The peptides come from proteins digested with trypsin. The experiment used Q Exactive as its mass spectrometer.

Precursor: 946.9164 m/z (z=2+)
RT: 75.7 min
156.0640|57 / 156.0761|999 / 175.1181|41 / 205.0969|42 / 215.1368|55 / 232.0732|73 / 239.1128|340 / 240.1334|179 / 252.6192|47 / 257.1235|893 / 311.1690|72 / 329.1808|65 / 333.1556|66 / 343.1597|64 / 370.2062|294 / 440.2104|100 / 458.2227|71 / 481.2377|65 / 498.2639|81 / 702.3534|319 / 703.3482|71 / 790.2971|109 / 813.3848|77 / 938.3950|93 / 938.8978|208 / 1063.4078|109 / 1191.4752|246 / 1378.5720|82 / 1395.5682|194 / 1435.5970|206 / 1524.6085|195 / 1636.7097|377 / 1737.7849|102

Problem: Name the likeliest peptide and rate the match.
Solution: KEAEGC[Carbamidomethyl]DC[Carbamidomethyl]LQGFQITH
Confidence: 0.99

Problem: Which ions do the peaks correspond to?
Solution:
y1	156.0761
y2	257.1235
y3	370.2062
y4	498.2639
y6	702.3534
y11	1378.5720
y12	1435.5970
b3	329.1808
b4	458.2227
b7	790.2971
b9	1063.4078
b10	1191.4752
b12	1395.5682
b14	1636.7097
y2-H2O	239.1128
y4-NH3	481.2377
y7-NH3	813.3848
b2-H2O	240.1334
b3-H2O	311.1690
b4-H2O	440.2104
precursor-NH3 2+	938.3950
int(GF)	205.0969
int(IT)	215.1368
int(QGF)	333.1556

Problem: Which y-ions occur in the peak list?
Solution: y1, y2, y3, y4, y6, y11 and y12.

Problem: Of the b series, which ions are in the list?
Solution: b3, b4, b7, b9, b10, b12 and b14.

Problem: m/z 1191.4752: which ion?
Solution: For m/z 1191.4752, the assignment is b10: the first 10 residues (KEAEGCDCLQ), charge 1+.

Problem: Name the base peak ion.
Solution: The ion observed at m/z 156.0761 is y1. It represents the last residue (H), charge 1+.